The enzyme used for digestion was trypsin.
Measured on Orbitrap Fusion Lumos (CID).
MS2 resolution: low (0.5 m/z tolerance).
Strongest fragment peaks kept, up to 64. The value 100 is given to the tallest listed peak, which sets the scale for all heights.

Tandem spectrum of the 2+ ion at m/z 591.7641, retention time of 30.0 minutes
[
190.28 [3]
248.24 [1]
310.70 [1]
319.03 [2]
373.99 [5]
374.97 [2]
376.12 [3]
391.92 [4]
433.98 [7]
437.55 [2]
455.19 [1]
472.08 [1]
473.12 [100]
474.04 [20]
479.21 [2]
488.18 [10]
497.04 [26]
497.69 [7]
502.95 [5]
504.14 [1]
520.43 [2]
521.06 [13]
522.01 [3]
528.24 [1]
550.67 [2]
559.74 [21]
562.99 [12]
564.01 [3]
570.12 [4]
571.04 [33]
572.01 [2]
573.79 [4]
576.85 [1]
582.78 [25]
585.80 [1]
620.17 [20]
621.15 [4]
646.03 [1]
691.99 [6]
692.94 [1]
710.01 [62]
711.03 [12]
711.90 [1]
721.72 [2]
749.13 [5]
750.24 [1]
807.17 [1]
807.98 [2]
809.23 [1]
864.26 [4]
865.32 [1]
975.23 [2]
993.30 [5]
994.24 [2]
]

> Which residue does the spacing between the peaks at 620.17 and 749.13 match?
The spacing of 128.96 matches glutamate (E), whose residue mass is 129.04.

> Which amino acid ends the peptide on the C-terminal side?
Lysine (K)

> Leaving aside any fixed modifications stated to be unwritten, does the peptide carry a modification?
Yes. The peptide carries the following: acetylation on the N-terminus, oxidation on M1, oxidation on M5 and a TMT 6/10/11-plex tag on K7.

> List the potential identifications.
(ac)-M(ox)EDEM(ox)PK(tmt)
Confidence: 0.99

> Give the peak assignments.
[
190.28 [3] ?
248.24 [1] ?
310.70 [1] ?
319.03 [2] ?
373.99 [5] ?
374.97 [2] ?
376.12 [3] y1
391.92 [4] ?
433.98 [7] b3
437.55 [2] ?
455.19 [1] ?
472.08 [1] ?
473.12 [100] y2
474.04 [20] y2 M+1
479.21 [2] ?
488.18 [10] y6-H2O^2
497.04 [26] y6^2
497.69 [7] ?
502.95 [5] ?
504.14 [1] ?
520.43 [2] ?
521.06 [13] ?
522.01 [3] ?
528.24 [1] ?
550.67 [2] ?
559.74 [21] ?
562.99 [12] b4
564.01 [3] b4 M+1
570.12 [4] ?
571.04 [33] ?
572.01 [2] ?
573.79 [4] ?
576.85 [1] ?
582.78 [25] prec-H2O^2
585.80 [1] ?
620.17 [20] y3
621.15 [4] y3 M+1
646.03 [1] ?
691.99 [6] b5-H2O
692.94 [1] b5-H2O M+1
710.01 [62] b5
711.03 [12] b5 M+1
711.90 [1] ?
721.72 [2] ?
749.13 [5] y4
750.24 [1] y4 M+1
807.17 [1] ?
807.98 [2] ?
809.23 [1] ?
864.26 [4] y5
865.32 [1] y5 M+1
975.23 [2] ?
993.30 [5] y6
994.24 [2] y6 M+1
]

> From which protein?
Cytotoxic granule associated RNA binding protein TIA1 (TIA1, P31483), residues 1 to 7.

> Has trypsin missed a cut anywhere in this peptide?
No, none.